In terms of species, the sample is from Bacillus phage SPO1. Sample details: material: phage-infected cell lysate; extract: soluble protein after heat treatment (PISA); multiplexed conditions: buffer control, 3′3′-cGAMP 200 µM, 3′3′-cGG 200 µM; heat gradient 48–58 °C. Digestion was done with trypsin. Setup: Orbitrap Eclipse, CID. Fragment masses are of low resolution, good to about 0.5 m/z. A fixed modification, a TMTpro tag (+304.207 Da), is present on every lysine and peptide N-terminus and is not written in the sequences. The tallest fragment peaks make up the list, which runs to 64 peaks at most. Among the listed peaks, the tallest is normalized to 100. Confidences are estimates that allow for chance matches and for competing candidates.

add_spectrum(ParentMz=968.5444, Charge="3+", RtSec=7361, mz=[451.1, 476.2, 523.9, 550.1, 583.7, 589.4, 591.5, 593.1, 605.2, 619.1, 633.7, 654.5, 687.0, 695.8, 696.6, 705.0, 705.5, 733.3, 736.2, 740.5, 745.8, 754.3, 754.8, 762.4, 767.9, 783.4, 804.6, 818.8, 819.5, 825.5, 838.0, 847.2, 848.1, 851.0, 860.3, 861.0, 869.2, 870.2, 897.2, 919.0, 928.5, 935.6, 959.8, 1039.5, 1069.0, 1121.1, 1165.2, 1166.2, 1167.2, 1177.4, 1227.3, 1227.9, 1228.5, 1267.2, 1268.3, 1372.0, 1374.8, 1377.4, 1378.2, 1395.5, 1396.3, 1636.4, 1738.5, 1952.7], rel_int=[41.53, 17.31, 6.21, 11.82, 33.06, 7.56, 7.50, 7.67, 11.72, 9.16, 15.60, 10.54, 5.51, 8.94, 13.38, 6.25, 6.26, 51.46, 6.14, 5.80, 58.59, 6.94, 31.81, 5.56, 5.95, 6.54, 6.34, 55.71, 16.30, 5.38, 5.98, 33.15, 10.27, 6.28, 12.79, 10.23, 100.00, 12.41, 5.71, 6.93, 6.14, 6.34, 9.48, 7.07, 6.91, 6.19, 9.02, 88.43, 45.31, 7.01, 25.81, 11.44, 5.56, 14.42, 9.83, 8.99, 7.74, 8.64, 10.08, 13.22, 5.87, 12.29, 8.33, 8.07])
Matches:
1. KVDEEVTVQTPGGEM[+31.9898]LVK (90%)
Formula: C108[13C]21H218N24[15N]6O41S; Intensity explained: 44%; Backbone bonds with an ion: 10 of 17; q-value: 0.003; Neutral mass: 2902.611 Da; Order not shown by the fragments: K1-D3, T7-V8, P11-E14
Annotation: y1 451.1, b3^2 476.2, y2 550.1, y8^2 583.7, b5^2 605.2, b6^2 654.5, b8-18^2 745.8, b8^2 754.8, b9^2 818.8, b10-18^2 860.3, b10^2 869.2, b14^2 1039.5, b15^2 1121.1, b16^2 1177.4, b17^2 1227.3, y10 1395.5, y15 1952.7